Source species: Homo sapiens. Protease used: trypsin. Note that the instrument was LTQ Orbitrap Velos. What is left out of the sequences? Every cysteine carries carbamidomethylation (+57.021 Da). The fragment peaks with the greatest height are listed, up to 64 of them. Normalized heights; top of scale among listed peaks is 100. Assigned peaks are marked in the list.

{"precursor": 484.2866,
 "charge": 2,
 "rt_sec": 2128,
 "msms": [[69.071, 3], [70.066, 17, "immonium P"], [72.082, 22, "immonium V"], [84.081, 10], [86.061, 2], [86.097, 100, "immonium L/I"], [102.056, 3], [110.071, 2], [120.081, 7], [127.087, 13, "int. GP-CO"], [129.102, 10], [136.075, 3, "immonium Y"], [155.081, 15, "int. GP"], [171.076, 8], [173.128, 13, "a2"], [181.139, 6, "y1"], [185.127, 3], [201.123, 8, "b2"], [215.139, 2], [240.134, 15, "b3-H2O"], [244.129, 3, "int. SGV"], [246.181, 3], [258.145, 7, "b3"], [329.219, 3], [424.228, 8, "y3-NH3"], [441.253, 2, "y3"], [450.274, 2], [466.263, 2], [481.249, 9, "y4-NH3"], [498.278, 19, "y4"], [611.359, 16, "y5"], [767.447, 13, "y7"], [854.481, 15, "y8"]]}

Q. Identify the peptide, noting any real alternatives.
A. ISGVIGPYR(+6.02)
Est. probability: 0.99

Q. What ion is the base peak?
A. Assignment for m/z 86.097: immonium L/I, i.e. the immonium ion of leucine or isoleucine.